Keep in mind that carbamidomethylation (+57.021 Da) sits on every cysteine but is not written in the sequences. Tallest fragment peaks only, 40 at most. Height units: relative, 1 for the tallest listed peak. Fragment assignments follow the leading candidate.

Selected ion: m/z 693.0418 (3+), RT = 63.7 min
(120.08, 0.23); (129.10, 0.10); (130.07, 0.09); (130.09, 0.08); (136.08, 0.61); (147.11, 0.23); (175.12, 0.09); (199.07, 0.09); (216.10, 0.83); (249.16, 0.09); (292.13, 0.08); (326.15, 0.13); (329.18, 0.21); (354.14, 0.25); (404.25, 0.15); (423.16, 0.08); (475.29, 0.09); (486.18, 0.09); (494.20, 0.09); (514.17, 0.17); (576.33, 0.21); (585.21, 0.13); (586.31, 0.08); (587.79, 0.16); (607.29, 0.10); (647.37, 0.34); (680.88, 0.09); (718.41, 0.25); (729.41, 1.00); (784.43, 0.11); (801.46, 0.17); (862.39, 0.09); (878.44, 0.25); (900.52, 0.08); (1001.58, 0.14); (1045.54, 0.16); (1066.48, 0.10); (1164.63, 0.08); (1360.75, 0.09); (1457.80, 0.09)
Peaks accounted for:
136.08,imm Y
175.12,y1
199.07,b2-NH3
216.10,b2
292.13,int. YQ
329.18,b3
680.88,y11++
729.41,y12++
784.43,y6-NH3
801.46,y6
900.52,y7
1001.58,y8
1164.63,y9
1360.75,y11
1457.80,y12
Sequence: SQIYQPPVYTVSK[+114.0429]TPVR
Confidence in the match: 99%
Chemical formula: C94H149N25O28
Calculated mass: 2076.1004 Da
Mass error: +1.5 ppm
Share of listed intensity explained: 50%
Bonds covered: 9 of 16
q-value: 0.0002
From protein: MICOS complex subunit (A0A0F7SKQ0)
Protein's organism: Phaffia rhodozyma
Residues whose order the peaks leave open: S1-Q2, Y4-Q5, P7-V8, S12-V16

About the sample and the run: This one is from Phaffia rhodozyma. The study asks how the E3 ubiquitin ligase PTR1 regulates carotenoid, sterol and lipid metabolism in the astaxanthin-producing yeast Xanthophyllomyces dendrorhous. Ubiquitinated peptides from wild-type strain CBS 6938 cells were compared with those from a PTR1-disrupted mutant. Digestion protease: trypsin. Fragmentation: HCD; instrument: Q Exactive HF-X.